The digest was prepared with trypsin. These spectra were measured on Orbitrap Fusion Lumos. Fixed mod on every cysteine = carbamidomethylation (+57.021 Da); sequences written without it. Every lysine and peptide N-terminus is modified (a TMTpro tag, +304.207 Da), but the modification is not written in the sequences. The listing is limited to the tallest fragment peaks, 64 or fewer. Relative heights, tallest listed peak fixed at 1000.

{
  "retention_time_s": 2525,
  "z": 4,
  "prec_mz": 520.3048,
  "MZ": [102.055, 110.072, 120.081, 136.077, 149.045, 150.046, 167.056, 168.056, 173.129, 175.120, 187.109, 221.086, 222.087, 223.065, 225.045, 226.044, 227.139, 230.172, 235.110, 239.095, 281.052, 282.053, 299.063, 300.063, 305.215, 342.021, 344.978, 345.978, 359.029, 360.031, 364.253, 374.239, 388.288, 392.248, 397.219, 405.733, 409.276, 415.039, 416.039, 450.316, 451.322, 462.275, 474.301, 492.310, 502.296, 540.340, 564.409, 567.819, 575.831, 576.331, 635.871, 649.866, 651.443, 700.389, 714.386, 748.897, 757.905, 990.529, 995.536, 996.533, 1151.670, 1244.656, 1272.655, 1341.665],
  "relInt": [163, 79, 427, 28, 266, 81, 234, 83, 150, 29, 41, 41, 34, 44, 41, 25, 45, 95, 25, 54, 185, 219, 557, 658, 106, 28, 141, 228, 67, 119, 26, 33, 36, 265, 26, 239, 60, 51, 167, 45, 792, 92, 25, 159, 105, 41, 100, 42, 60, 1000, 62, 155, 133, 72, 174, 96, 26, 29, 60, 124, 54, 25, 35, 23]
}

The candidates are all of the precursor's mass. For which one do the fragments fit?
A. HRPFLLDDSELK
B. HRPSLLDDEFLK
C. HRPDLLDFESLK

C.

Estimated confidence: 99%
Annotation: imm. E (102.06); imm. H (110.07); imm. F (120.08); cleaved tag (305.22); b4-NH3++ (397.22); b4++ (405.73); y1 (451.32); b5++ (462.28); y2 (564.41); b7-NH3++ (567.82); b7++ (576.33); b8++ (649.87); y3 (651.44); b9++ (714.39); b10-H2O++ (748.90); b10++ (757.91)